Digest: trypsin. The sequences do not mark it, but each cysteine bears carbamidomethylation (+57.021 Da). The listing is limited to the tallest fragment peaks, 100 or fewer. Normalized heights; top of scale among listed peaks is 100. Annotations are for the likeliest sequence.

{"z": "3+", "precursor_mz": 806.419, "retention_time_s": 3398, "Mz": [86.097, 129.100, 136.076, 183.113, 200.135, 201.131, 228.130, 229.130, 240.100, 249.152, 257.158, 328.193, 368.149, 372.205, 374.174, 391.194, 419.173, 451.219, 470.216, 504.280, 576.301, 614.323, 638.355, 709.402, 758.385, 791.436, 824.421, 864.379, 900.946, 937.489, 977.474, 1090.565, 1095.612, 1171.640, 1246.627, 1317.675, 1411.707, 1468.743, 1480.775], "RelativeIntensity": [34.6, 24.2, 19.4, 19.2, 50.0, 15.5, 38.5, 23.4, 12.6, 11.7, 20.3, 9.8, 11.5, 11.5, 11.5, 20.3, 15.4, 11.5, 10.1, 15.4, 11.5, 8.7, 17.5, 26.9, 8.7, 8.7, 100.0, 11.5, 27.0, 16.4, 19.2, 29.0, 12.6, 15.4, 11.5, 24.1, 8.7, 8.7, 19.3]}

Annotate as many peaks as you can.
638.355 (y5+), 709.402 (y6+ +A), 824.421 (y7+ +D), 937.489 (y8+ +I), 1171.640 (y10+ +AY), 900.946 (y16++), 228.130 (b2+ +NI), 391.194 (b3+ +Y), 504.280 (b4+ +I), 1246.627 (b11+), 1317.675 (b12+ +A), 1480.775 (b13+ +Y), 129.100 (y1-H2O+), 257.158 (y2-H2O+), 1411.707 (y12-H2O+), 374.174 (b3-NH3+), 200.135 (a2+), 86.097 (Imm-L/I), 136.076 (Imm-Y)

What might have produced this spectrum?
  NIYILGEGKEEAYIDAYSLQK (0.99)

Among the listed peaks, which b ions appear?
b2, b3, b4, b11, b12 and b13.

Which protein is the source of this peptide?
Bifunctional DNA-directed RNA polymerase subunit beta-beta' (rpoBC, Q9ZK23, Helicobacter pylori), residues 745 to 765.